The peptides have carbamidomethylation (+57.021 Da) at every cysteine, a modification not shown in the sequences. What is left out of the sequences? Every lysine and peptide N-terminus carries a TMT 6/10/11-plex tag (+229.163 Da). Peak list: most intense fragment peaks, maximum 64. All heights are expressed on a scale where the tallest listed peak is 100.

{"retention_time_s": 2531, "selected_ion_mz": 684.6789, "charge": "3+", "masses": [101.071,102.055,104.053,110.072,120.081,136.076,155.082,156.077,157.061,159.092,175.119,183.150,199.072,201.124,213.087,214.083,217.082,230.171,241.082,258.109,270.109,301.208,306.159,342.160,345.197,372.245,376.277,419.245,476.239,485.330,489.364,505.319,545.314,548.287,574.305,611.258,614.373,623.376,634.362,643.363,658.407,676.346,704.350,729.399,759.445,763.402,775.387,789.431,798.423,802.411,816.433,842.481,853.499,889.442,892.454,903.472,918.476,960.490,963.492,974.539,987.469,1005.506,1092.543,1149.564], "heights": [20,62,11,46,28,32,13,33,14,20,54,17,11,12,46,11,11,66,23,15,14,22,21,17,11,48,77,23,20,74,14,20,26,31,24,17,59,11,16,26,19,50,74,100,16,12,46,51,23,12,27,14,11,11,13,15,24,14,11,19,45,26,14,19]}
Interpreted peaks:
  175.119 y1
  306.159 y2
  419.245 y3
  548.287 y4
  676.346 y5
  789.431 y6
  918.476 y7
  1005.506 y8
  1092.543 y9
  1149.564 y10
  301.208 b1
  372.245 b2
  485.330 b3
  614.373 b4
  729.399 b5
  816.433 b6
  903.472 b7
  960.490 b8
  798.423 b6-H2O
  101.071 imm(Q)
  102.055 imm(E)
  104.053 imm(M)
  230.171 cleaved tag
Best match: AALEDSSGSSELQEIMR
ID confidence: confident
Could also be: none close
Molecular formula: C81[13C]4H143N22[15N]O33S | Monoisotopic mass: 2051.0044 Da | Precursor error: +5.1 ppm | Matched intensity: 48% | Neutral mass: 2051.015 Da | Order taken from the database: none

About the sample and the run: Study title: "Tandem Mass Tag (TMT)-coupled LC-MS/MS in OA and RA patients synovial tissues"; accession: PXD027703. In terms of species, the sample is from Homo sapiens. Recorded for this sample: run type: fraction series; material: synovial tissue; mixed groups: rheumatoid arthritis pools and osteoarthritis pools; extract: high pH reversed-phase peptide fraction. Proteolytic enzyme: trypsin. The peptide ions were fragmented by HCD; the mass spectrometer was Q Exactive.